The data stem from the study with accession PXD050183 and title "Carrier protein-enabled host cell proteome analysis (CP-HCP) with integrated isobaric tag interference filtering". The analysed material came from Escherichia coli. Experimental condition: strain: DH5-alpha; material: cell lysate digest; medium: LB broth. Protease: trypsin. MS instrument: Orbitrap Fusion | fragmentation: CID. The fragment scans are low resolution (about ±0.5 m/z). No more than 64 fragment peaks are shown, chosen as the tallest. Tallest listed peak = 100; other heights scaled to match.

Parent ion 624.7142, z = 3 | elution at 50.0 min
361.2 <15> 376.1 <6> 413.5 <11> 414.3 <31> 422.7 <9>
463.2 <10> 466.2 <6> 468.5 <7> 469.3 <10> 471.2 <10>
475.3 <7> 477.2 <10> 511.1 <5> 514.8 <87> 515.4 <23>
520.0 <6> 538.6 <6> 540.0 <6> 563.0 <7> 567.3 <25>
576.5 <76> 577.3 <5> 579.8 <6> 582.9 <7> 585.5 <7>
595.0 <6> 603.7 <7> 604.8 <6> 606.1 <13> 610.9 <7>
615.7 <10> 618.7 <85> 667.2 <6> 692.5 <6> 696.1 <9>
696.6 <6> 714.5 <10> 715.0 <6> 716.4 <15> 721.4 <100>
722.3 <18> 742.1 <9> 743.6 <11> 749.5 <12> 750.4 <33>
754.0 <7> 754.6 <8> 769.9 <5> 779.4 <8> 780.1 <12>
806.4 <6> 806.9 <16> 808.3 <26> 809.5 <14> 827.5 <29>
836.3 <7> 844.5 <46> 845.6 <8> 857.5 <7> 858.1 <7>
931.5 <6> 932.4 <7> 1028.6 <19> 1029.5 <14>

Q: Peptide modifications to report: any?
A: Yes. To be listed: a TMT 6/10/11-plex tag on K5 and a TMT 6/10/11-plex tag on K12.

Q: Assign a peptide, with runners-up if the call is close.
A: QMLNK(+229.16)PPLPFTK(+229.16), very high

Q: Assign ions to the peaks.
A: y2 (477.2), y4 (721.4), y4^2 (361.2), y6 (931.5), y6^2 (466.2), y7 (1028.6), y7^2 (514.8), y9^2 (750.4), y10^2 (806.9), b5 (844.5), b5^2 (422.7), b6^2 (471.2), b8^2 (576.5), b4-H2O (469.3), b5-NH3 (827.5), b8-H2O^2 (567.3), precursor-H2O^3 (618.7), y4 isotope (722.3), b5 isotope (845.6), y7 isotope (1029.5)

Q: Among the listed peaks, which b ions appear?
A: b5, b6 and b8.

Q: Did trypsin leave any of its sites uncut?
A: No.

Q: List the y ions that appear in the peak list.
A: y2, y4, y6, y7, y9 and y10.

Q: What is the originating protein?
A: sn-glycerol-3-phosphate-binding periplasmic protein UgpB (ugpB, P0AG81), residues 375 to 386.